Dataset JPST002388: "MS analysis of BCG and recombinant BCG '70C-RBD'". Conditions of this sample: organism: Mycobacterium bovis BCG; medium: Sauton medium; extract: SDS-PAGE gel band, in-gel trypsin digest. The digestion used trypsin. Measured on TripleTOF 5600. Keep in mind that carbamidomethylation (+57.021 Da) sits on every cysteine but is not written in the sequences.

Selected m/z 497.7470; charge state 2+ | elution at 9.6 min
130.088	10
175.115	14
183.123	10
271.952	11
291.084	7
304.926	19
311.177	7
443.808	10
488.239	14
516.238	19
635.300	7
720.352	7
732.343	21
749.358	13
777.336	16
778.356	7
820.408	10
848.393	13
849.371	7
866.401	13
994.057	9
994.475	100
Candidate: RAQCFGGAK
Conf.: 0.90
Calculated monoisotopic mass: 993.4814 Da
Explained intensity: 21%
Cleavages seen: 3 of 8
Neutral mass: 993.479 Da
Marked peaks:
b4 516.24
b7 777.34
a4 488.24
b8 848.39
y1-NH3 130.09